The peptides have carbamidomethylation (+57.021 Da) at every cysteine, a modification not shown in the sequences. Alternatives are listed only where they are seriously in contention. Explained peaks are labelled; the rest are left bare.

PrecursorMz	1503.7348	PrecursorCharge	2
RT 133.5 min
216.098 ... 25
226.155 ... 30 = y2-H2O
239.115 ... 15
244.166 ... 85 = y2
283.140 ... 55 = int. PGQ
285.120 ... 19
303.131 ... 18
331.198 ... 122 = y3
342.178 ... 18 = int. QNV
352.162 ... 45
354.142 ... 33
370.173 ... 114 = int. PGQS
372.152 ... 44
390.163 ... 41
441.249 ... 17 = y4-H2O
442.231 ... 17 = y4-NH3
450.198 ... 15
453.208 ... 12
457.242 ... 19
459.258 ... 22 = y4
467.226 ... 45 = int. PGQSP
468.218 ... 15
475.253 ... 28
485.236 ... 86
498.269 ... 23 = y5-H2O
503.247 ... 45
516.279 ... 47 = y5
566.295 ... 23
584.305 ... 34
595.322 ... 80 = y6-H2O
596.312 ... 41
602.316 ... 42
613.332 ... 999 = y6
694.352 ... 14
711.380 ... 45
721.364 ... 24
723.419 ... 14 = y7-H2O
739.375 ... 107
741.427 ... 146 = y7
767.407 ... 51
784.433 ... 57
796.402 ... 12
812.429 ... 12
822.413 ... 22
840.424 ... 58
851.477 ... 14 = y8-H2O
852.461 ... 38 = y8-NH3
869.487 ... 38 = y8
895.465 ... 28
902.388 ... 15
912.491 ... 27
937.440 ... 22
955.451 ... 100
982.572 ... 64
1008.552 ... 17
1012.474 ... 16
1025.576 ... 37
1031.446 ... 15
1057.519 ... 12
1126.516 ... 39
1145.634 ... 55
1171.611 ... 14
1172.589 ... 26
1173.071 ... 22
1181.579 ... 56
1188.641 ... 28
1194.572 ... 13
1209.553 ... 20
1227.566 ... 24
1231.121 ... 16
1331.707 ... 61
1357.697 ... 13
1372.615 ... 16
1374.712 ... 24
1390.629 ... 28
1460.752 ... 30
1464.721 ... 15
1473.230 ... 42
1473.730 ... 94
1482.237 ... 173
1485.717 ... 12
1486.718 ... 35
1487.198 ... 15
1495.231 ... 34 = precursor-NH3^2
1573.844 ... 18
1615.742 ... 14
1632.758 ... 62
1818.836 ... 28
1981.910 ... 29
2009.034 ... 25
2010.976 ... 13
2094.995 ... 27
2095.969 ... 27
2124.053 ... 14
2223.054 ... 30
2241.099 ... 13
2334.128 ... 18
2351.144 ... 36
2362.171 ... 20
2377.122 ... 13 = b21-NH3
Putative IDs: {"VSITCK(+43.01)ASQNVGSDVAWYQQKPGQSPK": 0.20, "VSITCKASQNVGSDVAWYQQK(+43.01)PGQSPK": 0.10}
Observed mass: 3005.455 Da

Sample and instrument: The sample was digested using trypsin. Recorded with HCD fragmentation (instrument: Q Exactive HF).